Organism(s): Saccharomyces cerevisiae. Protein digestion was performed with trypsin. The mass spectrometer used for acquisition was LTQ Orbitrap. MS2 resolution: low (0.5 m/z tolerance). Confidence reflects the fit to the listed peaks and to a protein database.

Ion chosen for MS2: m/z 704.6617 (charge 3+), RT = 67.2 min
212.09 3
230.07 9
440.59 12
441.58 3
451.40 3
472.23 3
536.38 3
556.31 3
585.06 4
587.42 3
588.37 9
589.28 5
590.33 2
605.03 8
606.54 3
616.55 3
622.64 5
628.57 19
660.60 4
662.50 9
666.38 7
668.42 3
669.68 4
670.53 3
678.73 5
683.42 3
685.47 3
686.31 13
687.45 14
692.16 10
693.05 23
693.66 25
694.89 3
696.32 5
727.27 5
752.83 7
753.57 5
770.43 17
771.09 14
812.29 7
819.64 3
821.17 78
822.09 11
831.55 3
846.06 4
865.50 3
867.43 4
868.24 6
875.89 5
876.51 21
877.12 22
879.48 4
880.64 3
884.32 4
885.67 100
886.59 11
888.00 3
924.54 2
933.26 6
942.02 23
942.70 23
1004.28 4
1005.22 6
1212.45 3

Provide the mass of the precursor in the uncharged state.
Evaluating 3 × (m/z − 1.00728) gives 2110.963 Da.

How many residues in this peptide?
Its length is 17 residues.

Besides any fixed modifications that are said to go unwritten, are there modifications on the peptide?
Yes. Modification list: a heavy SILAC label on R17.

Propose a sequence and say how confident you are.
{"DNIETSEDHSLNYHIYR[Label:13C(6)]": "near certain, 99%"}

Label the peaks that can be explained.
y8++ 536.38; y9++ 605.03; y10++ 662.50; y12++ 770.43; y13++ 821.17; y14++ 885.67; y15++ 942.02; y15+++ 628.57; b2 230.07; b4 472.23; b2-H2O 212.09

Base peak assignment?
The ion y14++ gives the peak at m/z 885.67; it corresponds to the last 14 residues (ETSEDHSLNYHIYR), charge 2+.

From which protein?
Essential nuclear protein 1 (ENP1, P38333), residues 289 to 305.